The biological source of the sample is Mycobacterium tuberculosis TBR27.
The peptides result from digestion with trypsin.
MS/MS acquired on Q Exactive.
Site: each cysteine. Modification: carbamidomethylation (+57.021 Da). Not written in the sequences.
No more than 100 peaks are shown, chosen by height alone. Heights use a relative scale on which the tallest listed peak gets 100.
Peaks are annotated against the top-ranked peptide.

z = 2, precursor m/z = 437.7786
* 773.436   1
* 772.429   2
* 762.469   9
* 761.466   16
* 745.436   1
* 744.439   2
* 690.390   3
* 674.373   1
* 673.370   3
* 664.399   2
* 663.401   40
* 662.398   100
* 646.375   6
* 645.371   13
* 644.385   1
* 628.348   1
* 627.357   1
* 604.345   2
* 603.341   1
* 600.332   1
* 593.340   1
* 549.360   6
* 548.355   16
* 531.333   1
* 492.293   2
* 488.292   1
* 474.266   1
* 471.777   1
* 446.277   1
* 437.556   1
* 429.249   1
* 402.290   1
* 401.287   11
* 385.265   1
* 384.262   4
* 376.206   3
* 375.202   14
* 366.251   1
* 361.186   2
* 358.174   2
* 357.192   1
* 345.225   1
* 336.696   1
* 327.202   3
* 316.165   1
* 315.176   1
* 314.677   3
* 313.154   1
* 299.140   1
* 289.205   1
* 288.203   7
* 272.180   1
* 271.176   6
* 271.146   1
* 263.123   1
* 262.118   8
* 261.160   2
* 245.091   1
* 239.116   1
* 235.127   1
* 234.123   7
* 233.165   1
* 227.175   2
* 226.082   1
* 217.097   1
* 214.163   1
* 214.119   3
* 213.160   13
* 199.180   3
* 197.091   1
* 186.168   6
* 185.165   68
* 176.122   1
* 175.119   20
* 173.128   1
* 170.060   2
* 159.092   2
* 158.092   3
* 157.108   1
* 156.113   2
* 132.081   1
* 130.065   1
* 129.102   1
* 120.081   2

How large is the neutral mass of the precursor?
Computed: 873.543 Da. Method: (m/z − 1.00728) × 2.

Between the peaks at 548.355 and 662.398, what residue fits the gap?
Gap: 114.043 | Match: asparagine (N) | Residue mass: 114.043

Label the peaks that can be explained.
m/z 120.081: imm(F)
m/z 157.108: y1-H2O
m/z 158.092: y1-NH3
m/z 175.119: y1
m/z 176.122: y1 isotope
m/z 185.165: a2
m/z 186.168: a2 isotope
m/z 199.180: LI-CO internal
m/z 213.160: b2
m/z 214.119: VN internal
m/z 214.163: b2 isotope
m/z 227.175: LI internal
m/z 233.165: FL-CO internal
m/z 234.123: NF-CO internal
m/z 235.127: NF-CO internal isotope
m/z 261.160: FL internal
m/z 262.118: NF internal
m/z 263.123: NF internal isotope
m/z 271.176: y2-NH3
m/z 272.180: y2-NH3 isotope
m/z 288.203: y2
m/z 289.205: y2 isotope
m/z 327.202: b3
m/z 361.186: VNF internal
m/z 375.202: NFL internal
m/z 376.206: NFL internal isotope
m/z 384.262: y3-NH3
m/z 385.265: y3-NH3 isotope
m/z 401.287: y3
m/z 402.290: y3 isotope
m/z 446.277: a4
m/z 474.266: b4
m/z 488.292: NFLI internal
m/z 531.333: y4-NH3
m/z 548.355: y4
m/z 549.360: y4 isotope
m/z 645.371: y5-NH3
m/z 646.375: y5-NH3 isotope
m/z 662.398: y5
m/z 663.401: y5 isotope
m/z 664.399: y5 2nd isotope
m/z 744.439: y6-NH3
m/z 745.436: y6-NH3 isotope
m/z 761.466: y6
m/z 762.469: y6 isotope

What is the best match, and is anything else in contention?
LVNFLIR (secure, 99%)

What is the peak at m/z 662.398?
The m/z 662.398 peak is y5, meaning the last 5 residues (NFLIR), charge 1+.

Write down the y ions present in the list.
y1, y2, y3, y4, y5 and y6.

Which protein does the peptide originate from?
Acyltransferase (plsC_5, A0A045H852), residues 77 to 83; it is shared, with other genes numbering 2.

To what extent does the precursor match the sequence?
The calculated m/z comes out at 437.7791, for an error of -1.1 ppm.